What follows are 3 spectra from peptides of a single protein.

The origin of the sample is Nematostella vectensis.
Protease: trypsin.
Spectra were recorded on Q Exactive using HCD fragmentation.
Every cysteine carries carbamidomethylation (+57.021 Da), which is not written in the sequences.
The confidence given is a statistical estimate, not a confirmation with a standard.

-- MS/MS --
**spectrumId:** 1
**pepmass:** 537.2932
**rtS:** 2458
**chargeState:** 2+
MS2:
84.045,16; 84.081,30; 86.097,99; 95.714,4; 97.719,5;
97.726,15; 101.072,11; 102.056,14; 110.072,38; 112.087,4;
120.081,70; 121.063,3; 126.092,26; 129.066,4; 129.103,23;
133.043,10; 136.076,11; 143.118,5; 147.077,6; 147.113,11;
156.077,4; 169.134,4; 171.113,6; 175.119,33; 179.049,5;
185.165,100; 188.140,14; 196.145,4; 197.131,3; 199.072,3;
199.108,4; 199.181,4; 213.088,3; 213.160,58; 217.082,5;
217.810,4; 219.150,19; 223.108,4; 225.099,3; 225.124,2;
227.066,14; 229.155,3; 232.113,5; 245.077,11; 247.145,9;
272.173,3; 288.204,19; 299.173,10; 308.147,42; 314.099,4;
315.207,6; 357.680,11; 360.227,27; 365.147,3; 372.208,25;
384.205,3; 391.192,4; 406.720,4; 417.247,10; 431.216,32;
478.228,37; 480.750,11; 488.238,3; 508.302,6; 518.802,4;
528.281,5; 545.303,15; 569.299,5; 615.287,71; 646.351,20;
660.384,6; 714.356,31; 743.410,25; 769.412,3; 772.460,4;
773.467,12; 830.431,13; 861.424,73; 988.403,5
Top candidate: LVFVHSSER
Confidence: very high, 99%
Peaks accounted for: 84.045 -> E-H2O immonium, 86.097 -> L/I immonium, 102.056 -> E immonium, 110.072 -> H immonium, 112.087 -> R-NH3 immonium, 120.081 -> F immonium, 175.119 -> y1, 185.165 -> a2, 199.072 -> int SE-H2O, 213.160 -> b2, 217.082 -> int SE, 219.150 -> int VF-CO, 225.099 -> int HS, 247.145 -> int VF, 308.147 -> y5²⁺, 357.680 -> y6²⁺, 360.227 -> b3, 384.205 -> int FVH, 391.192 -> y3, 431.216 -> y7²⁺, 478.228 -> y4, 480.750 -> y8²⁺, 528.281 -> parent-H2O²⁺, 615.287 -> y5, 714.356 -> y6, 861.424 -> y7

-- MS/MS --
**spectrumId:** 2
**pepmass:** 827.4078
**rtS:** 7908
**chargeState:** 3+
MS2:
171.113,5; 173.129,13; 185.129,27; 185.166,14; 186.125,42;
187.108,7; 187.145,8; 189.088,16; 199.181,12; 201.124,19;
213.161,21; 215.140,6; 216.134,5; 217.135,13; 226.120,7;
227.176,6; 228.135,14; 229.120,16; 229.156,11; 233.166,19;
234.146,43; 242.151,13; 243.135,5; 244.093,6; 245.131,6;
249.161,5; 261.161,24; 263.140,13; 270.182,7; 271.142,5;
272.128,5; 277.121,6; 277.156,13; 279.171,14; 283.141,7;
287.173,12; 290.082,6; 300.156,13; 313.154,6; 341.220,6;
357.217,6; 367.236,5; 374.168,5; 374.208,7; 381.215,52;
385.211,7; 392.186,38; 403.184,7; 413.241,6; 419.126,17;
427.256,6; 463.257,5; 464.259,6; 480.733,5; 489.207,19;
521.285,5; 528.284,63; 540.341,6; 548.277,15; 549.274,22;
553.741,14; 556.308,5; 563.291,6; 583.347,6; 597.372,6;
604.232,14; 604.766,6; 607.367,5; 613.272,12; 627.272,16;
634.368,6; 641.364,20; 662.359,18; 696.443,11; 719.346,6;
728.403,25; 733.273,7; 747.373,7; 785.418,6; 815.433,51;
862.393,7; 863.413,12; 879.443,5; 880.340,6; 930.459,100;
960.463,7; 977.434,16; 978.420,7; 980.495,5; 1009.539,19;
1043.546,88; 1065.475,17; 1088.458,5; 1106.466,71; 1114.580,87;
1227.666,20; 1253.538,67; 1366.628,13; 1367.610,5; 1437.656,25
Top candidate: STGKPFEDDEFLAIDSSIFFSK
Confidence: very high, 99%
Peaks accounted for: 173.129 -> int SI-CO, 185.129 -> int LA, 186.125 -> int GK, 189.088 -> b2, 201.124 -> int SI, 216.134 -> y2-H2O, 217.135 -> int PF-CO, 229.120 -> int ID, 233.166 -> int FL-CO, 234.146 -> y2, 245.131 -> int PF, 261.161 -> int FL, 277.121 -> int FE, 287.173 -> int TGK, 300.156 -> int AID, 374.208 -> b4, 381.215 -> y3, 403.184 -> int IDSS, 413.241 -> int LAID, 528.284 -> y4, 549.274 -> y10-NH3²⁺, 553.741 -> b10²⁺, 604.232 -> int PFEDD, 627.272 -> b11²⁺, 641.364 -> y5, 728.403 -> y6, 733.273 -> int PFEDDE, 747.373 -> b7, 815.433 -> y7, 862.393 -> b8, 930.459 -> y8, 977.434 -> b9, 1043.546 -> y9, 1088.458 -> b10-H2O, 1106.466 -> b10, 1114.580 -> y10, 1227.666 -> y11, 1253.538 -> b11, 1366.628 -> b12, 1437.656 -> b13

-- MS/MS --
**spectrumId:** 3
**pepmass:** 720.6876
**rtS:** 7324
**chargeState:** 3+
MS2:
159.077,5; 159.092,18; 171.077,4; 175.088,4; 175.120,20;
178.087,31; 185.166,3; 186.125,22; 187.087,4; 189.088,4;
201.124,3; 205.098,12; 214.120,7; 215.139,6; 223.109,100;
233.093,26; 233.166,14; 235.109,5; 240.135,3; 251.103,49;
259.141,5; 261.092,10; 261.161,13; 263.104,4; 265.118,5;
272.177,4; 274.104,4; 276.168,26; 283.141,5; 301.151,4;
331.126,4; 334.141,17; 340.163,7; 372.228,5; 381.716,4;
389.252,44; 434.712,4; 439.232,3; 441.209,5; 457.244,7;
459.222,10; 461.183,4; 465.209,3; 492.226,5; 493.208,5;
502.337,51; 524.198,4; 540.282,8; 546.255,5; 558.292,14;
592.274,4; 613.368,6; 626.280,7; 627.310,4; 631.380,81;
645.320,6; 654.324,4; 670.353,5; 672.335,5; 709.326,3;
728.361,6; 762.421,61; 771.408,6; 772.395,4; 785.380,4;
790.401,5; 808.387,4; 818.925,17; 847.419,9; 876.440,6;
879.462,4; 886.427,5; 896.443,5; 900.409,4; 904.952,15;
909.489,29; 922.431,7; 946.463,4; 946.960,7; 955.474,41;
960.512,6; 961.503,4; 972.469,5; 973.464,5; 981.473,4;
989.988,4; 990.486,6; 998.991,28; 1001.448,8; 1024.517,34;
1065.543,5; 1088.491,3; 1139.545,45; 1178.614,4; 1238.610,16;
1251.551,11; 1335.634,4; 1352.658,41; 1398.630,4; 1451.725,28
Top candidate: YSTGDGKVNVDDFMEILTR
Confidence: very high, 99%
Peaks accounted for: 159.077 -> int TG, 171.077 -> int ST-H2O, 175.120 -> y1, 186.125 -> y3-H2O²⁺, 189.088 -> int ST, 214.120 -> int VN, 215.139 -> int LT, 223.109 -> a2, 233.093 -> b2-H2O, 235.109 -> int DF-CO, 251.103 -> b2, 259.141 -> y2-NH3, 261.092 -> int ME, 263.104 -> int DF, 274.104 -> int TGD, 276.168 -> y2, 301.151 -> int DGK, 331.126 -> int TGDG, 334.141 -> b3-H2O, 372.228 -> y3-NH3, 381.716 -> y6²⁺, 389.252 -> y3, 502.337 -> y4, 524.198 -> b5, 613.368 -> y5-H2O, 626.280 -> b12²⁺, 631.380 -> y5, 762.421 -> y6, 808.387 -> b8, 818.925 -> y14²⁺, 876.440 -> y15²⁺, 896.443 -> y16-NH3²⁺, 904.952 -> y16²⁺, 909.489 -> y7, 922.431 -> b9, 946.463 -> y17-H2O²⁺, 946.960 -> y17-NH3²⁺, 955.474 -> y17²⁺, 989.988 -> y18-H2O²⁺, 990.486 -> y18-NH3²⁺, 998.991 -> y18²⁺, 1024.517 -> y8, 1139.545 -> y9, 1238.610 -> y10, 1251.551 -> b12, 1335.634 -> y11-NH3, 1352.658 -> y11, 1398.630 -> b13, 1451.725 -> y12

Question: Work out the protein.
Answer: Uncharacterized protein (NEMVEDRAFT_v1g243450, A7S7W7).

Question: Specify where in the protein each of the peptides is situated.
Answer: STGKPFEDDEFLAIDSSIFFSK (15-36), LVFVHSSER (137-145), YSTGDGKVNVDDFMEILTR (627-645).

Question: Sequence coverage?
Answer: Of the 678 residues in the protein, the peptides cover 50, or 7%.